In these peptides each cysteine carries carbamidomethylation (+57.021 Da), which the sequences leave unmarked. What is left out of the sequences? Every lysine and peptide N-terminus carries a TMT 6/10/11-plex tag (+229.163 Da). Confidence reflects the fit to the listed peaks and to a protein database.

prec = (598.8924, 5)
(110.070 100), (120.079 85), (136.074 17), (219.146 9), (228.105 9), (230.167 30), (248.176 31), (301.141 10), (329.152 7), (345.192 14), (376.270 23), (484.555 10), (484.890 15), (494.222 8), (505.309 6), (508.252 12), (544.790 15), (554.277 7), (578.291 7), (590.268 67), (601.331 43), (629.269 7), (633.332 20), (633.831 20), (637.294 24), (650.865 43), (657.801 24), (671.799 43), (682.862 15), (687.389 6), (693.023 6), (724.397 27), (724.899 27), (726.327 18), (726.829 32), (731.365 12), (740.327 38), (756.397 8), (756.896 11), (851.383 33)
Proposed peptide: DYEVDGRDYHFVISREQM(ox)EK
Chance of being right: 0.99
Intensity explained: 76%
Backbone bonds with an ion: 11 of 19
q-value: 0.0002
Protein: Disks large homolog 2 (Dlg2, Q91XM9)
Taxon: Mus musculus
Neutral mass: 2989.426 Da
Order not shown by the fragments: V4-D5, G6-D8, I13-M18
Marked peaks: imm(H) at 110.07 | imm(F) at 120.08 | b8++ at 590.27 | y8-CH4SO++ at 601.33 | y9-CH4SO++ at 650.87 | b9++ at 671.80 | b10++ at 740.33 | b5 at 851.38 | intact tag at 230.17 | y10-CH4SO++ isotope at 724.90 | y10-CH4SO++ at 724.40 | b3 at 637.29 | y1 at 376.27 | y8++ isotope at 633.83 | y8++ at 633.33 | imm(Y) at 136.07 | y9++ at 682.86 | b1 at 345.19 | b2 at 508.25 | y10++ isotope at 756.90 | y10++ at 756.40 | int(DGR) at 329.15 | y2 at 505.31

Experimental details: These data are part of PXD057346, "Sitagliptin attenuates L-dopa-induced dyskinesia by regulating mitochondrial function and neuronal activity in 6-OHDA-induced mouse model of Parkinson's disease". This one is from Mus musculus. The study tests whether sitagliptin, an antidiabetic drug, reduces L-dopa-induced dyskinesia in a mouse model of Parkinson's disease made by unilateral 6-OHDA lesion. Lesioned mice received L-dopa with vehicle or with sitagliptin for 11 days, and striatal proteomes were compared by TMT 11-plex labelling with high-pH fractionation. enzyme=trypsin. Fragmentation: HCD; instrument: Orbitrap Exploris 240.